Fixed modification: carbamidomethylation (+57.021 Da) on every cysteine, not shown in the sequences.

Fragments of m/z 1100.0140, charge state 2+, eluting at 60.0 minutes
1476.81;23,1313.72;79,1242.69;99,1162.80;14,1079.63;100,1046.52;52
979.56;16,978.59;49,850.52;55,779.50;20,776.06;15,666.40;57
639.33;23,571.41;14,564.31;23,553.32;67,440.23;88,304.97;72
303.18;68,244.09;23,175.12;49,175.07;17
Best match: SSSSGSDDYAYTQALLLHQR - 0.99
Elemental formula: C93H143N27O35
Calculated monoisotopic mass: 2198.0240 Da
Mass error: -4.8 ppm
Explained intensity: 78%
Source protein: TGF-beta-activated kinase 1 and MAP3K7-binding protein 3 (Tab3, Q571K4)
Neutral mass: 2198.013 Da
Assignments: y9 at 1079.63, y10 at 1242.69, y3 at 440.23, y11 at 1313.72, y2 at 303.18, y4 at 553.32, y5 at 666.40, y7 at 850.52, y1 at 175.12, y8 at 978.59, b3-H2O at 244.09, y12 at 1476.81, y6 at 779.50, b2 at 175.07

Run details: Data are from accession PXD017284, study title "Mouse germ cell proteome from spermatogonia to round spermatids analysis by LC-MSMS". In terms of species, the sample is from Mus musculus. Experimental condition: material: male germ cells; fraction: fraction 2. Cleavage enzyme: trypsin. Setup: Q Exactive HF, HCD.